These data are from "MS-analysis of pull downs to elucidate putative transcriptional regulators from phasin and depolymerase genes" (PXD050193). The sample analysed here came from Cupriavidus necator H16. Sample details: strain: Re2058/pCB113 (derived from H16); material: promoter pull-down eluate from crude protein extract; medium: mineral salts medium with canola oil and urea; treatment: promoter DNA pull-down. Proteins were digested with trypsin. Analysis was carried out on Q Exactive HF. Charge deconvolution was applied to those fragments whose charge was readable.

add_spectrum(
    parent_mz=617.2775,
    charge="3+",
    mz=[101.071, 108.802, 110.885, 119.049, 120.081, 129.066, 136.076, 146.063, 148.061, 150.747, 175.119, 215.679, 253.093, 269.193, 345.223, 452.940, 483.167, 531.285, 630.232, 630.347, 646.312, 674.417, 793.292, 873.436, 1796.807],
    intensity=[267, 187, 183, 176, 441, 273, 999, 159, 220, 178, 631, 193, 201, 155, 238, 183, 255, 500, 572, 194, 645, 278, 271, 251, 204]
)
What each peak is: 120.08 is Imm-F | 136.08 is Imm-Y | 146.06 is a1+ | 175.12 is y1+ | 253.09 is internal DH | 345.22 is y3+ | 483.17 is b4+ | 531.29 is y5+ | 630.23 is b5+ | 646.31 is y6+ | 793.29 is b6+ | 873.44 is y8+
Likeliest peptide: [+42.0106]-MDHGFYPSNLDGEGLR - almost certain
Chemical formula: C80H116N22O27S | Error: +0.3 ppm | Matched intensity: 66% | Bond coverage: 8 of 15 | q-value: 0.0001 | From protein: 6,7-dimethyl-8-ribityllumazine synthase (ribH, Q0K7T9) | Species: Cupriavidus necator | Precursor neutral mass: 1848.811 Da